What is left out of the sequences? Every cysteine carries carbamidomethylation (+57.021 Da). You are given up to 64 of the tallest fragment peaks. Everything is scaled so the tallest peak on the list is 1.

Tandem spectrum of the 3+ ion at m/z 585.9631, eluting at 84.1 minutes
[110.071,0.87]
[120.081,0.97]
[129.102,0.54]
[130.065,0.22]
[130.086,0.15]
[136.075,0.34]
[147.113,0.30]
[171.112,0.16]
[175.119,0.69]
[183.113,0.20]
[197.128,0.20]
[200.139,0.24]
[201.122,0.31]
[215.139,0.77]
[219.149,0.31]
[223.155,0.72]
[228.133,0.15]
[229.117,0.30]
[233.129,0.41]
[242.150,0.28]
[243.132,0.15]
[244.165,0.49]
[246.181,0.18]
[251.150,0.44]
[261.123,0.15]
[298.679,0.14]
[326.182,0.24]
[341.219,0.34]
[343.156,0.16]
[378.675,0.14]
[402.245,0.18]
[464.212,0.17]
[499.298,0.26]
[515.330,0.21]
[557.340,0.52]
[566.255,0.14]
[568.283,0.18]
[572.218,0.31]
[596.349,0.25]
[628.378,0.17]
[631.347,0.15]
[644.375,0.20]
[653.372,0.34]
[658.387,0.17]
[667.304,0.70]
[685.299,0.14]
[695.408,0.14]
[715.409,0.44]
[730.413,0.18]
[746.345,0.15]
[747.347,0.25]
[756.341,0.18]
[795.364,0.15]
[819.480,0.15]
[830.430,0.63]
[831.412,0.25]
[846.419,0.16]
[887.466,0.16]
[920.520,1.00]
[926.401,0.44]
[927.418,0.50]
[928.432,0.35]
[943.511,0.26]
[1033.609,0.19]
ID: [-17.0265]-QHADHLALNEEIINR (confidence 99%)
Chemical formula: C75H118N24O25
Calculated monoisotopic mass: 1754.8700 Da
Error: -1.4 ppm
Matched intensity: 16%
Bond coverage: 8 of 14
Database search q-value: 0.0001
Source protein: Microtubule-actin cross-linking factor 1, isoforms 6/7 (Macf1, Q69ZZ9)
Neutral mass: 1754.867 Da
Peak annotations: immonium H = 110.071; y1 = 175.119; b5 = 572.218; y4 = 515.330; y5 = 644.375; b7 = 756.341; y3 = 402.245; b6(2+) = 343.156; y7 = 887.466; b7(2+) = 378.675; b6 = 685.299
Probably mixed in: LDIDSAPITAR (2+, m/z 586.32): b2 = 229.117; y5 = 557.340; y6 = 628.378; y7 = 715.409; y8 = 830.430

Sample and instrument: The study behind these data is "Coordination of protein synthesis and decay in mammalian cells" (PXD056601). The sample is from Mus musculus. Proteolysis was carried out with trypsin. Tandem mass spectra were obtained on Orbitrap Exploris 480 by means of HCD fragmentation.